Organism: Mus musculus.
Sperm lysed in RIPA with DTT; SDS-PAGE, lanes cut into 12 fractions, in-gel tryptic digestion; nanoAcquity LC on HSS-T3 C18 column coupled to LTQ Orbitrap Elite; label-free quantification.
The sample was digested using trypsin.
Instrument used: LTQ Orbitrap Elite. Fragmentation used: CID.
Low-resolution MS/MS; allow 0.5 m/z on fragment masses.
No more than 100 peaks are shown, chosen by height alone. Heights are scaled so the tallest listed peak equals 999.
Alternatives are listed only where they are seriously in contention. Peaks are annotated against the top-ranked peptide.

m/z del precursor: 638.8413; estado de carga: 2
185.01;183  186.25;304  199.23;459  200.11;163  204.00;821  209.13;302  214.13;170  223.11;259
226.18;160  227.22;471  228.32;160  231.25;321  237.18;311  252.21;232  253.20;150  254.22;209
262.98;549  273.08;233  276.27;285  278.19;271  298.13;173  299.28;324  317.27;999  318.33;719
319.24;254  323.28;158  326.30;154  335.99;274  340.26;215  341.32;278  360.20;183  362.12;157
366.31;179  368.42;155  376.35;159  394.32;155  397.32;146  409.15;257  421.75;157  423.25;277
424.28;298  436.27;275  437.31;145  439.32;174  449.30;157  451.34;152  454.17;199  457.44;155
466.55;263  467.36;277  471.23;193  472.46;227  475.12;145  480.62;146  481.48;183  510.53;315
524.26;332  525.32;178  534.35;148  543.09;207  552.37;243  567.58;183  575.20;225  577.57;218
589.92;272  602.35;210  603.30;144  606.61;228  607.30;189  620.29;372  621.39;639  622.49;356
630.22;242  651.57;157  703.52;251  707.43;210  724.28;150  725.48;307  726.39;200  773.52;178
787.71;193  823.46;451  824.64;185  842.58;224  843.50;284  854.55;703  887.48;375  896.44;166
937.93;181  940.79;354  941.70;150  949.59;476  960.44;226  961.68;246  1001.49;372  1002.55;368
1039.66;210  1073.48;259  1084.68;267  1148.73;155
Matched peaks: 317.27 (y(3)), 725.48 (y(7)), 854.55 (y(8)), 1001.49 (y(9)), 1148.73 (y(10)), 276.27 (b(2)), 423.25 (b(3)), 552.37 (b(4)), 823.46 (b(7)), 960.44 (b(8)), 186.25 (y(2)-H2O), 299.28 (y(3)-H2O), 436.27 (y(4)-H2O), 707.43 (y(7)-H2O), 534.35 (b(4)-H2O), 524.26 (a(4)), 824.64 (b(7) iso1)
Top hit: KFM(+15.99)EGTLHLGK
Assignment confidence: 0.99
Runners-up: none close
Modified residues: oxidation on M3
Elemental formula: C57H93N15O16S
Precursor error: +2.7 ppm
Explained intensity: 22%
Cleavages seen: 6 of 10
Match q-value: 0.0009
Source protein: Hyaluronidase PH-20 (Spam1, P48794)
Species: Mus musculus
Residues whose order the peaks leave open: G5-L7, L9-K11